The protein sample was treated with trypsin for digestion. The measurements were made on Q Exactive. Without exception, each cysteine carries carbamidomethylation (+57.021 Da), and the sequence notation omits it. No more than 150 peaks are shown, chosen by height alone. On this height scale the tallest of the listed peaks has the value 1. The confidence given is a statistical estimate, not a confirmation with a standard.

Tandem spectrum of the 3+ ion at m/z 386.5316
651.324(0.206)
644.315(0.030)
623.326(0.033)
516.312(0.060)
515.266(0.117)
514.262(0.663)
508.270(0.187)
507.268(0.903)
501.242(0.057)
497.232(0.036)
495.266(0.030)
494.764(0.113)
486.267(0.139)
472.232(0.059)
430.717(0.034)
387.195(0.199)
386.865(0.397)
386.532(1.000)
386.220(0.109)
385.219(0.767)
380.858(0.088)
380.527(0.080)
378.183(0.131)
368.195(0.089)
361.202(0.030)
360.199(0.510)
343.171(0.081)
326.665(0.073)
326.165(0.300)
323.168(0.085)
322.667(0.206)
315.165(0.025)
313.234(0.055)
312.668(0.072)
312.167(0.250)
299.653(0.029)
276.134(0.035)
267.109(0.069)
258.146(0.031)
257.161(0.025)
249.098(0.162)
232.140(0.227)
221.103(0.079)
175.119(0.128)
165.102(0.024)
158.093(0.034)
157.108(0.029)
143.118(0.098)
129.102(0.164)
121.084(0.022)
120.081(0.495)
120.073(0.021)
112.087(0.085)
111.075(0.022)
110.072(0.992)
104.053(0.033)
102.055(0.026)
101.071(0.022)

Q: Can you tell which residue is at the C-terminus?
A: R, arginine.

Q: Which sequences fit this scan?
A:
1. RLDEHFQGR (0.99)

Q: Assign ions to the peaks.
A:
386.532: precursor(3+)
110.072: imm(H)
507.268: y(4)
514.262: b(4)
360.199: y(3)
120.081: imm(F)
386.865: precursor(3+) isotope
326.165: b(5)(2+)
232.140: y(2)
322.667: y(5)(2+)
651.324: b(5)
508.270: y(4) isotope
249.098: internal-EH-H2O
486.267: a(4)
378.183: y(6)-H2O(2+)
175.119: y(1)
515.266: b(4) isotope
368.195: b(3)-NH3
380.858: precursor-NH3(3+)
323.168: y(5)(2+) isotope
112.087: imm(R-NH3)
343.171: y(3)-NH3
380.527: precursor-H2O(3+)
326.665: b(5)(2+) isotope
267.109: internal-EH
501.242: y(8)(2+)
497.232: b(4)-NH3
276.134: internal-FQ
158.093: y(1)-NH3
623.326: a(5)
361.202: y(3) isotope
157.108: y(1)-H2O
102.055: imm(E)
121.084: imm(F) isotope
101.071: imm(Q)
111.075: imm(H) isotope

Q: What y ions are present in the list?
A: y1, y2, y3, y4, y5 and y8.

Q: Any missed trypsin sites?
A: Yes, 1; the enzyme did not cut after R1.

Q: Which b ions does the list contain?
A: b4 and b5.